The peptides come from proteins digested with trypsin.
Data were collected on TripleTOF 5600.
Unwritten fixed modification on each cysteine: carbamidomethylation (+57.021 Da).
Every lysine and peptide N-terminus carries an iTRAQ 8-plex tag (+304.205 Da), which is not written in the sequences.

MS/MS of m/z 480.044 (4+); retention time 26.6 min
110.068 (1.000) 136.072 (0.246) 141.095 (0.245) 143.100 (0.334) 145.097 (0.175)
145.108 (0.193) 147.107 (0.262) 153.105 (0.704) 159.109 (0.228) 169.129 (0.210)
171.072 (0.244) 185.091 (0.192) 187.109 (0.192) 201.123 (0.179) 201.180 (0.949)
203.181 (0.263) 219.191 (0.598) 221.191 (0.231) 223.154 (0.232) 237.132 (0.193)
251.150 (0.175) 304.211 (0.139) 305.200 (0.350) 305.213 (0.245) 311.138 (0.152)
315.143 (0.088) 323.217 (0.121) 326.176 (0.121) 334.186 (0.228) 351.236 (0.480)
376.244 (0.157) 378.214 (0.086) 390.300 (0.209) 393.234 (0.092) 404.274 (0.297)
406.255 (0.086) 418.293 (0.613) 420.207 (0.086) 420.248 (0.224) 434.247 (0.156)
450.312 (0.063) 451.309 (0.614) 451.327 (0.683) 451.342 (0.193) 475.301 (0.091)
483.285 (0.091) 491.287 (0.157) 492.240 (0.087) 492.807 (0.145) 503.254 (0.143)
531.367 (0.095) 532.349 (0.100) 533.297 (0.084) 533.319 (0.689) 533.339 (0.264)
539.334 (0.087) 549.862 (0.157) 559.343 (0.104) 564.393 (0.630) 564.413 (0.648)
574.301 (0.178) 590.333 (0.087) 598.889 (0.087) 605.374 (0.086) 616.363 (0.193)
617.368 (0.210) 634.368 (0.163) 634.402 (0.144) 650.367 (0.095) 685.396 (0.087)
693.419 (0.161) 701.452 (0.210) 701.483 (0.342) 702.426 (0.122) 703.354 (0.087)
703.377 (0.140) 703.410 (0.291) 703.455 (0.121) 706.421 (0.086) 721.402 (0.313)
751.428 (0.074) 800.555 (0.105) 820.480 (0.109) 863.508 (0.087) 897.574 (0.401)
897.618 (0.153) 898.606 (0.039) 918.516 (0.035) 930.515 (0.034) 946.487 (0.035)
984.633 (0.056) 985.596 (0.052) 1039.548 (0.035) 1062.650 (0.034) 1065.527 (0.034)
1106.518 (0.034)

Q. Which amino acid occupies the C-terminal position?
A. K (lysine).

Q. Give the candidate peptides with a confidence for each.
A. IDTSVLSPVHLK
Est. probability: 99%

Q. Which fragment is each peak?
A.
immonium H	110.068
tag ion	305.213
internal PVH	334.186
y(3)++	351.236
a(1)	390.300
b(1)	418.293
y(1)	451.327
y(6)++	492.807
b(2)	533.319
y(2)	564.393
y(8)++	598.889
b(3)-H2O	616.363
b(3)	634.368
y(3)	701.452
b(4)-H2O	703.377
b(4)	721.402
b(5)	820.480
y(5)	897.574
y(6)	984.633

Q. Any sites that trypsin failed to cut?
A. Zero missed sites.

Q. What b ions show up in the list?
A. b1, b2, b3, b4 and b5.